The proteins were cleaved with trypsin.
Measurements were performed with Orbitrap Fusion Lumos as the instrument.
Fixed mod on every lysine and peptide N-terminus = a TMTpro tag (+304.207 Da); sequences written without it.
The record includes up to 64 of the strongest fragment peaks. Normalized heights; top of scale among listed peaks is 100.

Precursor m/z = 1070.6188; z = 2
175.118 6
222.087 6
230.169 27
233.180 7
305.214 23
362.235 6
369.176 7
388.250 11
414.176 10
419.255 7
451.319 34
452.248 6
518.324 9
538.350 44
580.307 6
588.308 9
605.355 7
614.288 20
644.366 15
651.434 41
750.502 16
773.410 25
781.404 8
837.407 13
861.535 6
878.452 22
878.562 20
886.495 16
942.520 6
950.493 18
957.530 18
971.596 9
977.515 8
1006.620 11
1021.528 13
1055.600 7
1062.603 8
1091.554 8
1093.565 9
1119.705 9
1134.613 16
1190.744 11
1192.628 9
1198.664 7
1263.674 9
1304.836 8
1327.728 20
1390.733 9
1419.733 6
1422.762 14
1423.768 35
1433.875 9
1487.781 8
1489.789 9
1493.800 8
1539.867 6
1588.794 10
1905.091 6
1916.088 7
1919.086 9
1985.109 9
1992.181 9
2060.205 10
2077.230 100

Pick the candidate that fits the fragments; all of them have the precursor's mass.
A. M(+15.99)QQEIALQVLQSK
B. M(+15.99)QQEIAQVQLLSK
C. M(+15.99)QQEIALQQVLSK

C

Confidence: very high, 99%
Peak identities: [(305.21, "whole tag"), (451.32, "y1"), (452.25, "b1"), (538.35, "y2"), (580.31, "b2"), (644.37, "b3-CH4SO"), (651.43, "y3"), (750.50, "y4"), (773.41, "b4-CH4SO"), (837.41, "b4"), (861.54, "y5-NH3"), (878.56, "y5"), (886.50, "b5-CH4SO"), (950.49, "b5"), (957.53, "b6-CH4SO"), (1006.62, "y6"), (1021.53, "b6"), (1119.71, "y7"), (1134.61, "b7"), (1190.74, "y8"), (1390.73, "b9"), (1489.79, "b10")]